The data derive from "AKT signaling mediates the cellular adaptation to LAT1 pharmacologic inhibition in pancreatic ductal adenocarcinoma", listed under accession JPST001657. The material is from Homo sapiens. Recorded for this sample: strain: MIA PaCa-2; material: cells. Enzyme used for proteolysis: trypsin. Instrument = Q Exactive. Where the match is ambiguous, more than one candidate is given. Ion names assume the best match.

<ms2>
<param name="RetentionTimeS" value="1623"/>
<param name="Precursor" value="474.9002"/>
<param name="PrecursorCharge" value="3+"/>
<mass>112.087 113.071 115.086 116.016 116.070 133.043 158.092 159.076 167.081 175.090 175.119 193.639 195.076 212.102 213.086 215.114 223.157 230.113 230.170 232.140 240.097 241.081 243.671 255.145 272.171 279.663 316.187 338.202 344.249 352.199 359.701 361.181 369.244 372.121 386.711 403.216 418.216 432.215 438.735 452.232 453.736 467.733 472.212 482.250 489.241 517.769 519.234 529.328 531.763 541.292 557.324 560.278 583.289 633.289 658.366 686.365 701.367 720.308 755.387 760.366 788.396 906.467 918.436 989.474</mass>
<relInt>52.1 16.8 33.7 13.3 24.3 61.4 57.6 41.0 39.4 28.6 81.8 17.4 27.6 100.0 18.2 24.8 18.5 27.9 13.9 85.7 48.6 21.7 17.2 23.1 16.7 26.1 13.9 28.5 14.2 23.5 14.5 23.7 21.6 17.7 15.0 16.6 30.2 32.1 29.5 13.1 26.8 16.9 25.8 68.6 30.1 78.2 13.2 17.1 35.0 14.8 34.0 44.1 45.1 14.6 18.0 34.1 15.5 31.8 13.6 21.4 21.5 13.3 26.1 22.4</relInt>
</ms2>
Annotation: y1 +R = 175.119, y2 +G = 232.140, y3 +E = 361.181, y4 +Q = 489.241, y5 +A = 560.278, y6 +C(+57.02) = 720.308, b1^2+ +(+229.16)-R = 193.639, b4^2+ +STE = 352.199, b5^2+ +C(+57.02) = 432.215, b6^2+ +A = 467.733, b7^2+ +Q = 531.763, y1-NH3 = 158.092, y2-NH3 = 215.114, y4-NH3 = 472.212, b3-NH3 = 557.324, b4-NH3 = 686.365, R-NH3 immonium = 112.087, C(cam) immonium = 133.043, cleaved tag = 230.170
Putative peptide: (+229.16)-RSTEC(+57.02)AQEGR
Estimated confidence: fairly high
Modified residues: a TMT 6/10/11-plex tag on the N-terminus and carbamidomethylation on C5
Calculated monoisotopic mass: 1421.6884 Da
Precursor mass error: -6.8 ppm
Cleavages seen: 7 of 9
Protein: Germinal-center associated nuclear protein (MCM3AP, O60318)
Position in protein: 1835-1844
Precursor neutral mass: 1421.679 Da
Order not fixed by the main ion series: S2-E4